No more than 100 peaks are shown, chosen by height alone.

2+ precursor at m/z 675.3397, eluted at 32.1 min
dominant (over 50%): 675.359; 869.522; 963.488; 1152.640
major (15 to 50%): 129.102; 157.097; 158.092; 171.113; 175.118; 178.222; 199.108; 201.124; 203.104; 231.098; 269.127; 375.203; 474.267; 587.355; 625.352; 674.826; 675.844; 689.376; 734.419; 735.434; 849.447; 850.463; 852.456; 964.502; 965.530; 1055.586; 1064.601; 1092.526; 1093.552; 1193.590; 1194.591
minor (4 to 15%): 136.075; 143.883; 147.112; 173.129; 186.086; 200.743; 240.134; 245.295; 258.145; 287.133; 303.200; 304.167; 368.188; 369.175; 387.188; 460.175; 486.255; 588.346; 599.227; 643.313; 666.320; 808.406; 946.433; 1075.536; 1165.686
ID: GVTENDFIVAER
Confidence: confident
Alternatives: n/a
Monoisotopic mass: 1348.6623 Da; Intensity explained: 46%; Bonds covered: 10 of 11; Source protein: Uncharacterized protein (I4F81_010775, A0ACC3CDL6); Location: 179-190; Stretches of unproven order: G1-V2
Assigned peaks: 175.12: y1 +R, 304.17: y2 +E, 375.20: y3 +A, 474.27: y4 +V, 587.36: y5 +I, 734.42: y6 +F, 849.45: y7 +D, 963.49: y8 +N, 1092.53: y9 +E, 1193.59: y10 +T, 157.10: b2 +GV, 258.15: b3 +T, 387.19: b4 +E, 158.09: y1-NH3, 287.13: y2-NH3, 240.13: b3-H2O, 369.18: b4-H2O, 599.23: b6-NH3, 129.10: a2, 171.11: internal VA, 173.13: internal VT-CO, 201.12: internal VT, 203.10: internal TE-CO, 231.10: internal TE, 1194.59: y10 isotope

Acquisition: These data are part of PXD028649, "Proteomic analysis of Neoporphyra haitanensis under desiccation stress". Derived from Pyropia haitanensis. The sample: material: thalli; treatment: desiccation to 5% relative water content. The proteins had been digested by trypsin. Measured on Orbitrap Fusion Lumos (HCD).